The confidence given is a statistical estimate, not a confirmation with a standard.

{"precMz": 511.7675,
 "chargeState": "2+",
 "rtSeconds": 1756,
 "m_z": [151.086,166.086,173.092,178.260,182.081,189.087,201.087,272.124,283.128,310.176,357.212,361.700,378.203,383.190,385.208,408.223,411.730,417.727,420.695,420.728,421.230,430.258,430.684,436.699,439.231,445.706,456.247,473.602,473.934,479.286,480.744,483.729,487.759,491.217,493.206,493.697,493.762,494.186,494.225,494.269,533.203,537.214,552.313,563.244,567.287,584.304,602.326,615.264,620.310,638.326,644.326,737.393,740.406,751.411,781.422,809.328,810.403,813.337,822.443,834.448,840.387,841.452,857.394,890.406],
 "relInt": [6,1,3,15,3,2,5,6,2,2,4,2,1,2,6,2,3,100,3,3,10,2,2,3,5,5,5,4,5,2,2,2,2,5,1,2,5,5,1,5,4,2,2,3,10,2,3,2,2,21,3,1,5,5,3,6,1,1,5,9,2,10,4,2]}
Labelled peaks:
182.08 → y1
283.13 → y2
439.23 → y3
567.29 → y4
638.33 → y5
751.41 → y6
822.44 → y7
411.73 → y7++
201.09 → b2
272.12 → b3
385.21 → b4
456.25 → b5
584.30 → b6
740.41 → b7
841.45 → b8
421.23 → b8++
620.31 → y5-H2O
361.70 → b7-H2O++
173.09 → a2
357.21 → a4
Candidate: AEALAQRTY
Confidence: very strong, 99%
Modifications: none
Elemental formula: C44H71N13O15
Calculated mass: 1021.5193 Da
Mass error: +1.2 ppm
Bond coverage: 7 of 8
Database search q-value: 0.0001
Organism: Homo sapiens

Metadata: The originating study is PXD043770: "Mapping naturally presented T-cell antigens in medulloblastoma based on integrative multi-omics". Origin (species): Homo sapiens. Sample details: material: brain tumor tissue; clinical group: medulloblastoma; extract: HLA class I immunoprecipitation (W6/32). Undigested sample; no protease applied. The fragmentation method was CID, and the measurements were made on Orbitrap Fusion Lumos.